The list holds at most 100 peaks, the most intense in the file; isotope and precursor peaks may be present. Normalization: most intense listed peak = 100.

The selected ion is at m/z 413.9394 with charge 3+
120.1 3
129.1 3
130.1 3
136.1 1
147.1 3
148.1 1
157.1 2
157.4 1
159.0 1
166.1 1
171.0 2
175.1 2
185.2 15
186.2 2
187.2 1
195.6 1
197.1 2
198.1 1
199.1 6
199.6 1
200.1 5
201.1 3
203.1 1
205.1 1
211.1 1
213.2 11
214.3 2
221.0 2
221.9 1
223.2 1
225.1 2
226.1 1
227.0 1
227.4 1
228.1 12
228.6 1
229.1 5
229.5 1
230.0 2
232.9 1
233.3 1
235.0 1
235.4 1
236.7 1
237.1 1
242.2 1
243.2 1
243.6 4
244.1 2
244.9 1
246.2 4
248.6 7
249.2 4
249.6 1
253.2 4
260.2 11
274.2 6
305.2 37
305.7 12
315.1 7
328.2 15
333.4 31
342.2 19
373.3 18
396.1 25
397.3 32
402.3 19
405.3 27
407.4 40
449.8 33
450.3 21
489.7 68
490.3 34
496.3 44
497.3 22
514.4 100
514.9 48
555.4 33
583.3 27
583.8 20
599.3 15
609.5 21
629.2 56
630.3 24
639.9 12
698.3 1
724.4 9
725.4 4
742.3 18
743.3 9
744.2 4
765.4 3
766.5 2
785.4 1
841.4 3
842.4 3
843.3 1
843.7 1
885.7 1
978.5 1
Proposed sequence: IVLATLSGKPIK
Confidence: very strong, 99%
Modified residues: none
Monoisotopic mass: 1238.7962 Da
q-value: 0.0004
Taxon: Saccharomyces cerevisiae
Measured neutral mass: 1238.796 Da
Peaks accounted for:
| m/z | ion |
|---|---|
| 147.1 | y1 |
| 260.2 | y2 |
| 629.2 | y6 |
| 315.1 | y6 2+ |
| 742.3 | y7 |
| 305.7 | y9 3+ |
| 514.4 | y10 2+ |
| 213.2 | b2 |
| 397.3 | b4 |
| 185.2 | a2 |
| 630.3 | y6 isotope |
| 743.3 | y7 isotope |

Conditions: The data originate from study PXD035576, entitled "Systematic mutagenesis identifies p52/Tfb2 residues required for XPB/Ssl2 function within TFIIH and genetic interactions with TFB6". Derived from Saccharomyces cerevisiae. Sample details: material: Rad3-protein A immunoprecipitate (TFIIH) from whole-cell extract; medium: CSM minus leucine; extract: IgG pull-down, TEV elution, trypsin digest. Proteolysis was carried out with trypsin. Recorded on Orbitrap Eclipse. Fragment m/z values are accurate only to about 0.5.